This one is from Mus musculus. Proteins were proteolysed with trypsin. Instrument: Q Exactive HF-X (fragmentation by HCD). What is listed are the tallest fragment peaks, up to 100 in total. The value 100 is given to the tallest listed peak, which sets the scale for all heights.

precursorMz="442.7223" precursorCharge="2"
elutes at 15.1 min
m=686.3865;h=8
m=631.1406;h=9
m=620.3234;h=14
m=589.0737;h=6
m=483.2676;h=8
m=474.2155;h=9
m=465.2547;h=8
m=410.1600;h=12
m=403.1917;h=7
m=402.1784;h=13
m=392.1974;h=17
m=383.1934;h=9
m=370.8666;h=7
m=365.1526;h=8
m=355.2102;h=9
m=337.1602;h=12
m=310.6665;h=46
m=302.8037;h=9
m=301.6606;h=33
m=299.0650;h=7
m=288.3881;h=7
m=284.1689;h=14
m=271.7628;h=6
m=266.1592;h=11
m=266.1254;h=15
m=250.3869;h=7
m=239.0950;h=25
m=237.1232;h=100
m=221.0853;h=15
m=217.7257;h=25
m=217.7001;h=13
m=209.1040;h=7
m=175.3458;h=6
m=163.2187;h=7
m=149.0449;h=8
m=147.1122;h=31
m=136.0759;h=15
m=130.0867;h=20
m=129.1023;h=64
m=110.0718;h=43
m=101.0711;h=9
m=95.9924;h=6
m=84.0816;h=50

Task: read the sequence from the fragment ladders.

The precursor has m/z 442.7223 and charge 2+, which gives a neutral mass of 883.430 Da.

The y series goes from the C-terminus, and its starting value is water plus a proton (19.018):
y1 147.1122: +128.0944 = K
y2 284.1689: +137.0567 = H
y3 355.2102: +71.0413 = A
y4 483.2676: +128.0574 = Q
y5 620.3234: +137.0558 = H
Whole peptide (MH+) minus the last y ion: 264.11 = a gap that fits T + Y (order open)

From these steps alone: [264.11]HQAHK.

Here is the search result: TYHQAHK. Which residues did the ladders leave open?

264.11 = TY (calculated 264.111)
The whole peptide comes to 883.430 Da, against 883.430 measured.

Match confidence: very high, 99%
Fragment matches: y1+ (147.1122), y2+ (284.1689), y3+ (355.2102), y4+ (483.2676), y5+ (620.3234), y5++ (310.6665), y6++ (392.1974), b3+ (402.1784), y1-H2O+ (129.1023), y1-NH3+ (130.0867), y2-H2O+ (266.1592), y4-H2O+ (465.2547), a2+ (237.1232), AH internal (209.1040), HQ internal (266.1254), HQA internal (337.1602), immonium K-NH3 (84.0816), immonium Q (101.0711), immonium H (110.0718), immonium Y (136.0759)